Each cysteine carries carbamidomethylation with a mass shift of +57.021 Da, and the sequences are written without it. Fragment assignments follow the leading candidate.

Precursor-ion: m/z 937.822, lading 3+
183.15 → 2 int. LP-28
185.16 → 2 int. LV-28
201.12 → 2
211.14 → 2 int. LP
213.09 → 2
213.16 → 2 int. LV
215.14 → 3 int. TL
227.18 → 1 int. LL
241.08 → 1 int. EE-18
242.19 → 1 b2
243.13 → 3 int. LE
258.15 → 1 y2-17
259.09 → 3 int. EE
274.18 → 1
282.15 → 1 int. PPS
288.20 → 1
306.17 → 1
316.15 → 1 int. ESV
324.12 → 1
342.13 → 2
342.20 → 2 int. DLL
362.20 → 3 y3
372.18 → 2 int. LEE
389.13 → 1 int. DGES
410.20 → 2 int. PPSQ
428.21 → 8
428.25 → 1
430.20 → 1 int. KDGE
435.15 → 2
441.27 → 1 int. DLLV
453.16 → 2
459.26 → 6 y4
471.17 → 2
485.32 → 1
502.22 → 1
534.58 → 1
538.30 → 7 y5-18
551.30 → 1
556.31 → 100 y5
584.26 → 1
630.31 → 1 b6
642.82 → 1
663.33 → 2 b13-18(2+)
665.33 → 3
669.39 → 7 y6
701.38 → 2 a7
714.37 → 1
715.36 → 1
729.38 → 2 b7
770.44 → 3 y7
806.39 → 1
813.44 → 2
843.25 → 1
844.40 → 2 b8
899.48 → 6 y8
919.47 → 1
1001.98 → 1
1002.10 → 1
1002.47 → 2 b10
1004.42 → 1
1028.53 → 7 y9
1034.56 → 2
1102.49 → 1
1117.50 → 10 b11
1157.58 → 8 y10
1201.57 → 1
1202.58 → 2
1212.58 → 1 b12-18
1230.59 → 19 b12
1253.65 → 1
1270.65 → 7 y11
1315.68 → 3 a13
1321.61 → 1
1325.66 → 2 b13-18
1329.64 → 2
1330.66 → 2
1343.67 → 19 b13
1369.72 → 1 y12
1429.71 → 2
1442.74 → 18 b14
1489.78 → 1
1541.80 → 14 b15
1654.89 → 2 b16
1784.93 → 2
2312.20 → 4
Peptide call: IKDGESVDASDLLVVLEEETLPPSQK
Probability: 99%
Alternative assignments: none found
Modified residues: none | Molecular formula: C122H203N29O46 | Calculated mass: 2810.4437 Da | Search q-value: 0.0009 | Protein: Pyruvate carboxylase 2 (PYC2, P32327) | Observed mass: 2810.444 Da | Cleavage: one end was not made by the enzyme | Order not fixed by the main ion series: I1-K2, D3-S6, A9-S10, S24-K26

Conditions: Taxonomy: Saccharomyces cerevisiae. The protease used was trypsin. Acquired on Orbitrap Fusion Lumos. The peak lists were processed by MaxQuant, which moves fragments of known charge to their 1+ m/z.